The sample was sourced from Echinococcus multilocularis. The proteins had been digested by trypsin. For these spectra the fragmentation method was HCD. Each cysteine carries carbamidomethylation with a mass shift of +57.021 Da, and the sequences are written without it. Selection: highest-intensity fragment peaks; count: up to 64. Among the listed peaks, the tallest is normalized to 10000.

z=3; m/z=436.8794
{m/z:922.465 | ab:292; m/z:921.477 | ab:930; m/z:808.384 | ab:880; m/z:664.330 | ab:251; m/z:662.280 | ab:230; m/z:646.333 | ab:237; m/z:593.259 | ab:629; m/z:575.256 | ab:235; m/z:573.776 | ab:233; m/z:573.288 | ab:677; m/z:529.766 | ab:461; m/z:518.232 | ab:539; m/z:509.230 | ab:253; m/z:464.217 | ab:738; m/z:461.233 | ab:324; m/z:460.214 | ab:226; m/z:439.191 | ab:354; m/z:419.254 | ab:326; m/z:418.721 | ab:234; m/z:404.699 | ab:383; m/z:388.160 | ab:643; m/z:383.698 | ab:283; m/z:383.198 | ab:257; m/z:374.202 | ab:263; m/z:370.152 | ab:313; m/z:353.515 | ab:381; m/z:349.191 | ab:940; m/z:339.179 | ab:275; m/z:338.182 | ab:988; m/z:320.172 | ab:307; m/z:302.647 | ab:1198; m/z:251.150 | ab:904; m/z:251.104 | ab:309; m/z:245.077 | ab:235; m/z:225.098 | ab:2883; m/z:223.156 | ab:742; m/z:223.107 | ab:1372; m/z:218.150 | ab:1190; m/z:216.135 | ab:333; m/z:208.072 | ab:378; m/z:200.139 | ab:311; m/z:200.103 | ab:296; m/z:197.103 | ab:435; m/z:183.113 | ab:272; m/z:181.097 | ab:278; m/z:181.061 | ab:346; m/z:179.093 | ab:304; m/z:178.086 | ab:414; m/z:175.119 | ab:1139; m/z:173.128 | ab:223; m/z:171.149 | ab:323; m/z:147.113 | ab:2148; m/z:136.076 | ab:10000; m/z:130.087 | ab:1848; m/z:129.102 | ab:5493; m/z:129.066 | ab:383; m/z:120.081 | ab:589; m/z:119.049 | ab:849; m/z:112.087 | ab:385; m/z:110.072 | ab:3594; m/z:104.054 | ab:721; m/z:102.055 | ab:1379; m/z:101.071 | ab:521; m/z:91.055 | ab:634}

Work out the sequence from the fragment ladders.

The neutral mass is 1307.616 Da for the 3+ precursor at m/z 436.8794.

y-ion ladder, read starting at the C-terminus, from H2O plus a proton (19.018):
y1 147.113: +128.095 = K
y2 218.150: +71.037 = A
y3 349.191: +131.041 = M
y4 464.217: +115.026 = D
y5 593.259: +129.042 = E
y7 808.384: +215.125 = a gap, perhaps K + S
y8 921.477: +113.093 = L/I
Spacing between the final y ion and MH+: 387.15 = a gap (residues unknown)

The b ladder begins at 1.007 (a proton) and is read from the N-terminus:
b2 251.104: +250.097 = a gap, perhaps S + Y
b3 388.160: +137.056 = H

Combined: <250.097>HL<215.125>EDMAK. These steps give only the mass of each gap. Mass does not tell L from I, so L stands for either.

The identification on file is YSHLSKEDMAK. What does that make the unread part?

250.097 = YS (calculated 250.095)
215.125 = SK (calculated 215.127)
Total: 1307.618 Da calculated, 1307.616 Da from the precursor.

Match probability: 0.99
Matched peaks:
mz,ion
102.055,immonium E
104.054,immonium M
110.072,immonium H
129.102,y1-H2O+
130.087,y1-NH3+
136.076,immonium Y
147.113,y1+
197.103,SH-CO internal
200.139,y2-H2O+
216.135,SK internal
218.150,y2+
223.107,a2+
223.156,HL-CO internal
225.098,SH internal
245.077,ED internal
251.104,b2+
251.150,HL internal
320.172,SHL-H2O internal
338.182,SHL internal
349.191,y3+
353.515,y9+++
370.152,b3-H2O+
388.160,b3+
404.699,y7++
461.233,y8++
464.217,y4+
529.766,y9++
573.288,y10++
575.256,y5-H2O+
593.259,y5+
808.384,y7+
921.477,y8+